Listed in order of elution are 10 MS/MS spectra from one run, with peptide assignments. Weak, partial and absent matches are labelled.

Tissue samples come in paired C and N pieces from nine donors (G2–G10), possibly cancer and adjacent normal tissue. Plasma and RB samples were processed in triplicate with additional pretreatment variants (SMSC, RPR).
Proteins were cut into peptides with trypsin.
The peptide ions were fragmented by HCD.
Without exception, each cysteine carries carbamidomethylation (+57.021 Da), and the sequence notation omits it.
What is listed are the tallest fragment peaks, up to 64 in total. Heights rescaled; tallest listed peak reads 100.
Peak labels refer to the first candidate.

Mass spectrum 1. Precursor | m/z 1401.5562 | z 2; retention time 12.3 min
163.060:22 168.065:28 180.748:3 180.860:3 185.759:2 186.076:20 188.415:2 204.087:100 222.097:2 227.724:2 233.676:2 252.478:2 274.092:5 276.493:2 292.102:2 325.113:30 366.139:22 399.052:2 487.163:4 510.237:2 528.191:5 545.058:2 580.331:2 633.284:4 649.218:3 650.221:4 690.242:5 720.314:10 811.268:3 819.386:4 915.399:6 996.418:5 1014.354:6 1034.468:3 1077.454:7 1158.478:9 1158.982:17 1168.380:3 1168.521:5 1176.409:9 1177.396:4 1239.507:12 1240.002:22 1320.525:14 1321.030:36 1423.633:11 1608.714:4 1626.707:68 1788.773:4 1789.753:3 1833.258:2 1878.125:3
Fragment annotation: oxonium HexNAc-2H2O = 168.07, oxonium HexNAc-H2O = 186.08, oxonium HexNAc = 204.09, oxonium HexHexNAc = 366.14, oxonium Hex2HexNAc = 528.19, y5 = 633.28, y6 = 720.31, y7 = 819.39, Y2 2+ = 915.40, Y3 2+ = 996.42, y9 = 1034.47, Y4 2+ = 1077.45, Y5 2+ = 1158.48, Y5 2+ iso1 = 1158.98, Y0 = 1423.63, Y1 = 1626.71
Leading candidate: TSNSSQVSNEQDK carrying about 1378 Da of N-glycan of unsettled composition - probable

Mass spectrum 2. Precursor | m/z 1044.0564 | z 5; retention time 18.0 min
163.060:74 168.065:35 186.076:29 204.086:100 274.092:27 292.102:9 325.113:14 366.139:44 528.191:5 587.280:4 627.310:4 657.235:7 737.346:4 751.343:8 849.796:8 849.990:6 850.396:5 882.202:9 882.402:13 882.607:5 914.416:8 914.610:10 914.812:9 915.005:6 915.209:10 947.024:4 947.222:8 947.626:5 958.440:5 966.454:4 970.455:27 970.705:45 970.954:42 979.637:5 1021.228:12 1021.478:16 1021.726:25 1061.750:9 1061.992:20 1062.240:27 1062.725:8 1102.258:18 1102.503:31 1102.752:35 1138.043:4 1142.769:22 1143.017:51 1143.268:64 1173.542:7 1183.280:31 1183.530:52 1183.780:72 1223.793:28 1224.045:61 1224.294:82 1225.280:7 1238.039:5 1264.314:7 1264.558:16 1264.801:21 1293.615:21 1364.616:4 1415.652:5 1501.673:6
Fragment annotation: nothing assigned
Leading candidate: not identified

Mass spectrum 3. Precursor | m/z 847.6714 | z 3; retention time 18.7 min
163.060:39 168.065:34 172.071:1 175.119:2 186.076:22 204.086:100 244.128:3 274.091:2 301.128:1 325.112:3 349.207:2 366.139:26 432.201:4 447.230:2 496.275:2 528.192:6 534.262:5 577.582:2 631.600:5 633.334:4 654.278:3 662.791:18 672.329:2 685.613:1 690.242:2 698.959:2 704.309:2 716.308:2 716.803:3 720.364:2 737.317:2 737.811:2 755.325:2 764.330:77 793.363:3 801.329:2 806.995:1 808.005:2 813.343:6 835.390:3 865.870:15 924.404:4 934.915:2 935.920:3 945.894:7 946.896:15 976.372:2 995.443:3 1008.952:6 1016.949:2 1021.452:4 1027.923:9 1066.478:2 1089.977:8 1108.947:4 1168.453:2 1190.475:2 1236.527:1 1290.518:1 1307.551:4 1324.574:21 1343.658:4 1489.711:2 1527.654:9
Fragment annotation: oxonium HexNAc-2H2O = 168.07, b2 = 172.07, oxonium HexNAc-H2O = 186.08, oxonium HexNAc = 204.09, y3 = 349.21, oxonium HexHexNAc = 366.14, y4 = 496.28, oxonium Hex2HexNAc = 528.19, Y2 3+ = 577.58, Y3 3+ = 631.60, y5 = 633.33, Y0 2+ = 662.79, Y4 3+ = 685.61, Y1 2+ = 764.33, y6 = 793.36, Y2 2+ = 865.87, y7 = 924.40, Y3 2+ = 946.90, b9 = 976.37, y8 = 995.44, Y4 2+ = 1027.92, y9 = 1066.48, Y5 2+ = 1108.95, Y0 = 1324.57, Y1 = 1527.65
Leading candidate: N(HexNAc2Hex5)GSAAMCHFTTK - probable
Calculated monoisotopic mass: 2539.9929 Da
Precursor mass error: -0.2 ppm
Order not fixed by the main ion series: N1-G2, T10-K12

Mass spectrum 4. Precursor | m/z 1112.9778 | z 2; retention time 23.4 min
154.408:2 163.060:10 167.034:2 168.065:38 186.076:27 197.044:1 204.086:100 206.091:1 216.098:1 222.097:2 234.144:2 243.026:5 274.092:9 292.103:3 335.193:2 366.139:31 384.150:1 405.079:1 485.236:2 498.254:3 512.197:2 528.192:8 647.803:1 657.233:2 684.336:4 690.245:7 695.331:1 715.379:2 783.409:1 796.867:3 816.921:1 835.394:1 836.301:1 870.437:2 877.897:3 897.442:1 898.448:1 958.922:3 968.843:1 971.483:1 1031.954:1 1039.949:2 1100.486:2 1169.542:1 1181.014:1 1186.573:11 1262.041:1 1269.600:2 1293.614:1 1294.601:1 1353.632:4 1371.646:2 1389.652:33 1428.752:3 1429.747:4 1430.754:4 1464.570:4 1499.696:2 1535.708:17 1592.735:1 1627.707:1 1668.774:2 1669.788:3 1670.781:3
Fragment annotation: oxonium HexNAc-2H2O = 168.07, oxonium HexNAc-H2O = 186.08, oxonium HexNAc = 204.09, b2 = 216.10, y2 = 234.14, y3 = 335.19, oxonium HexHexNAc = 366.14, b5-H2O = 485.24, y4 = 498.25, oxonium HexHexNAcFuc = 512.20, oxonium Hex2HexNAc = 528.19, y5 = 684.34, Y1 2+ = 695.33, y6 = 783.41, Y2 2+ = 796.87, y7 = 870.44, Y3 2+ = 877.90, Y4 2+ = 958.92, y8 = 971.48, Y5 2+ = 1039.95, Y0 = 1186.57, Y1 = 1389.65, Y1+Fuc = 1535.71, Y2 = 1592.74
Leading candidate: NTTSVWYTSK carrying about 1038 Da of N-glycan of unsettled composition - probable

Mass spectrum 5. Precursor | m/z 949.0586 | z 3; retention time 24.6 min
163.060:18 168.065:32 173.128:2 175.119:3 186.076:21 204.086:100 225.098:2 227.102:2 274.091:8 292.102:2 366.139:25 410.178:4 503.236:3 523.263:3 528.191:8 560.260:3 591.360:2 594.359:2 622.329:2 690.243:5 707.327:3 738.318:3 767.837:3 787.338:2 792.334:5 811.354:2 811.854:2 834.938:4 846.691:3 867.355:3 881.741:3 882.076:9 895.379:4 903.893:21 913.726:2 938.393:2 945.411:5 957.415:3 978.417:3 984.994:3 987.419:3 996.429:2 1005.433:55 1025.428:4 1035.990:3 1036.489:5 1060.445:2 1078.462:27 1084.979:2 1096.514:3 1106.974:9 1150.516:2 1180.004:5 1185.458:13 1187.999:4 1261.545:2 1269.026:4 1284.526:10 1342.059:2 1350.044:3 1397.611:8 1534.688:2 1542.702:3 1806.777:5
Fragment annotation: oxonium HexNAc-2H2O = 168.07, y1 = 175.12, oxonium HexNAc-H2O = 186.08, oxonium HexNAc = 204.09, internal SH = 225.10, oxonium HexHexNAc = 366.14, b4 = 410.18, y4 = 503.24, b5 = 523.26, oxonium Hex2HexNAc = 528.19, y5 = 560.26, b6 = 622.33, y6 = 707.33, Y2 3+ = 738.32, y13 2+ = 767.84, Y3 3+ = 792.33, y14 2+ = 811.35, y14 2+ iso1 = 811.85, y7 = 867.36, Y0 2+ = 903.89, y8 = 938.39, Y1 2+ = 1005.43, y9 = 1025.43, Y1+Fuc 2+ = 1078.46, Y2 2+ = 1106.97, Y2+Fuc 2+ = 1180.00, y10 = 1185.46, Y3 2+ = 1188.00, Y4 2+ = 1269.03, y11 = 1284.53, Y5 2+ = 1350.04, y12 = 1397.61, Y0 = 1806.78
Leading candidate: NASHLVCSACFGPCAR, glycosylated (about 1038 Da of glycan, composition uncertain) - probable

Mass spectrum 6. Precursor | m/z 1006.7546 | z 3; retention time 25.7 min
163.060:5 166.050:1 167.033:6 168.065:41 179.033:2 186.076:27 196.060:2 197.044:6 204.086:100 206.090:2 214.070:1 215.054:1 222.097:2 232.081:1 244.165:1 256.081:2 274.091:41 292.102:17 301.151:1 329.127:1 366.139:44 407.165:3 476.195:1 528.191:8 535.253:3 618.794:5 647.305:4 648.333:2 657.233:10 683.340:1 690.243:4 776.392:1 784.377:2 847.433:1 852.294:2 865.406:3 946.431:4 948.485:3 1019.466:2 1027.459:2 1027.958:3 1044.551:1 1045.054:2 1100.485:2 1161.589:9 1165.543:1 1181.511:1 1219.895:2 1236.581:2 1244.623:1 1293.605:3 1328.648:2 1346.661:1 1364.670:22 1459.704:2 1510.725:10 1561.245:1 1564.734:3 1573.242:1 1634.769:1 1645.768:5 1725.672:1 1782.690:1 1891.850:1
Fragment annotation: oxonium HexNAc-2H2O = 168.07, oxonium HexNAc-H2O = 186.08, oxonium HexNAc = 204.09, oxonium NeuAc-H2O = 274.09, oxonium NeuAc = 292.10, internal TAQ = 301.15, oxonium HexHexNAc = 366.14, oxonium Hex2HexNAc = 528.19, y4 = 535.25, y5 = 648.33, oxonium HexHexNAcNeuAc = 657.23, y6 = 776.39, Y2 2+ = 784.38, y7 = 847.43, Y3 2+ = 865.41, Y4 2+ = 946.43, y8 = 948.49, Y5 2+ = 1027.46, Y5 2+ iso1 = 1027.96, Y0 = 1161.59, Y1 = 1364.67, Y1+Fuc = 1510.73, Y4 = 1891.85
Leading candidate: N(HexNAc3Hex5Fuc1NeuAc1)VTAQICIDK - probable
Calculated monoisotopic mass: 3017.2415 Da
Precursor mass error: +0.1 ppm
Order not fixed by the main ion series: N1-V2, C7-K10

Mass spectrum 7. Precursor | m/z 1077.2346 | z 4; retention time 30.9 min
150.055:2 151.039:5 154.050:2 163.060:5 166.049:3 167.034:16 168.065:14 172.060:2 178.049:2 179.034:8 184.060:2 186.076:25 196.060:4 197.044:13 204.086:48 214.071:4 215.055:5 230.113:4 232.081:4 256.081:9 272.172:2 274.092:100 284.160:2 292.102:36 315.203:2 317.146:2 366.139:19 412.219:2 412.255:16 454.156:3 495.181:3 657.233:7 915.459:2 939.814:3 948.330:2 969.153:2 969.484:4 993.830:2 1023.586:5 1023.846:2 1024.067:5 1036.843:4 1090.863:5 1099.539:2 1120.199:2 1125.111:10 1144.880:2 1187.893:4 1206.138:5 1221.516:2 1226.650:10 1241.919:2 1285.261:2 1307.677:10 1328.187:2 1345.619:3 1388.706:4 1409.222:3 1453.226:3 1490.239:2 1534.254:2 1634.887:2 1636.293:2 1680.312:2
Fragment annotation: nothing assigned
Leading candidate: none found

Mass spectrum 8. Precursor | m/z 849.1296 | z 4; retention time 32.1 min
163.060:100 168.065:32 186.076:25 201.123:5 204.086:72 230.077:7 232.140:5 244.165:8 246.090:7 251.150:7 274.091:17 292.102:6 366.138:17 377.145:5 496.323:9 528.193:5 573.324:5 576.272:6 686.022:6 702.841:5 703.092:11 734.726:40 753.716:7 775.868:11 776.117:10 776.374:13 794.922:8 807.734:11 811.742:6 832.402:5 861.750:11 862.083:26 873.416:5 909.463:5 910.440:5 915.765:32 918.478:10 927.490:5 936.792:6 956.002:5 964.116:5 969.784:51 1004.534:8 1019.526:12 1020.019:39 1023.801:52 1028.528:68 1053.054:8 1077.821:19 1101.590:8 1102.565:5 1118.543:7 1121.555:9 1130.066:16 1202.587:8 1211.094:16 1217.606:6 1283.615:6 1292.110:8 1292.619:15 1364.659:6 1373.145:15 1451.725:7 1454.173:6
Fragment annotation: nothing assigned
Leading candidate: no reliable match

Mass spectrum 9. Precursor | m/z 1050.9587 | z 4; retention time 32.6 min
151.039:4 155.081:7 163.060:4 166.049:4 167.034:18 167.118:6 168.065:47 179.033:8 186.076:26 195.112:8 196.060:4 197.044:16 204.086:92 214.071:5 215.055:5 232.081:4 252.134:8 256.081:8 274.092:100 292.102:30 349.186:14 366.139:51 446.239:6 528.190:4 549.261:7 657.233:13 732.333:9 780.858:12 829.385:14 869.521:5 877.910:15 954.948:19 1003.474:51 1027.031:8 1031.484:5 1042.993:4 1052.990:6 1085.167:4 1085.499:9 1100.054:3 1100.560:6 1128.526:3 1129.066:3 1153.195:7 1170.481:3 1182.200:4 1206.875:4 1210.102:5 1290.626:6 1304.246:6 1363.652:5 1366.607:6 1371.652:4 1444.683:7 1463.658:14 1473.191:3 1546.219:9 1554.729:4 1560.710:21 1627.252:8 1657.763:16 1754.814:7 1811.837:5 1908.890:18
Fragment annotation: nothing assigned
Leading candidate: unknown

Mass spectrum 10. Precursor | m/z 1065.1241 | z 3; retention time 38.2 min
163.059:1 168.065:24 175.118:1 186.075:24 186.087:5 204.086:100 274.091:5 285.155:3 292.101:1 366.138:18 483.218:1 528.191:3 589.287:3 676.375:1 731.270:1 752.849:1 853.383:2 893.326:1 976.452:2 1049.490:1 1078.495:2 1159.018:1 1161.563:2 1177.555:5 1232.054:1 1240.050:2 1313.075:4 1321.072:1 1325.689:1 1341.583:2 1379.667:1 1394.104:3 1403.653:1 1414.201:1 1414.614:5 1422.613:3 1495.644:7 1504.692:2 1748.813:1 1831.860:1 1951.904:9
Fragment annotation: oxonium HexNAc-2H2O = 168.07, y1 = 175.12, oxonium HexNAc-H2O = 186.08, b2 = 186.09, oxonium HexNAc = 204.09, b3 = 285.16, oxonium HexHexNAc = 366.14, oxonium Hex2HexNAc = 528.19, Y1 2+ = 976.45, Y1+Fuc 2+ = 1049.49, Y3 2+ = 1159.02, Y4 2+ = 1240.05, Y5 2+ = 1321.07, Y0 = 1748.81, Y1 = 1951.90
Leading candidate: GQVYPWGNWFQPNR, glycosylated (about 1445 Da of glycan, composition uncertain) - probable